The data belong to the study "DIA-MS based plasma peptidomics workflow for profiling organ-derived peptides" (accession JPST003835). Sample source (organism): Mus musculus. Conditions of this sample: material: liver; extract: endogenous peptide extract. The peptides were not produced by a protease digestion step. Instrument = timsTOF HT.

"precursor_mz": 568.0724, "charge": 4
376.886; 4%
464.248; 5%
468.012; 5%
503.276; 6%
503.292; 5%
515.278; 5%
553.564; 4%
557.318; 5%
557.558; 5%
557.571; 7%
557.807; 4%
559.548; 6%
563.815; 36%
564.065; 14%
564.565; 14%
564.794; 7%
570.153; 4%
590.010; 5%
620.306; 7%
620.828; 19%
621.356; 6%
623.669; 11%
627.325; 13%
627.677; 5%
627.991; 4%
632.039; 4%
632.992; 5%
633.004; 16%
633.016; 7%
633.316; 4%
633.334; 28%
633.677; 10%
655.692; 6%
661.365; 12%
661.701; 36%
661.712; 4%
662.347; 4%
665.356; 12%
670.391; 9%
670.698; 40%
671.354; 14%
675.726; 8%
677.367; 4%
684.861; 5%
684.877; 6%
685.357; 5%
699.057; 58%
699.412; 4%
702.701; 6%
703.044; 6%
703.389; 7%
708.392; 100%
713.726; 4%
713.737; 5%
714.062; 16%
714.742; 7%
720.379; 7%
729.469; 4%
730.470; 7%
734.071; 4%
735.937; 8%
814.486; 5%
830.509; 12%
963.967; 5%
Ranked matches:
  (+42.01)-AMNGRARKEAIQATARELLK - almost certain
PTMs: acetylation on the N-terminus; Monoisotopic mass: 2268.2485 Da; Share of listed intensity explained: 43%; Bond coverage: 10 of 19
Fragment annotation: 729.469 (y6+), 830.509 (y7+), 735.937 (y13++), 675.726 (y18+++), 464.248 (b8++), 620.828 (b11++), 684.861 (b12++), 720.379 (b13++), 633.004 (b17+++), 670.698 (b18+++), 708.392 (b19+++), 563.815 (precursor-NH3++++), 564.065 (precursor-NH3++++ 13C), 633.334 (b17+++ 13C), 685.357 (b12++ 13C)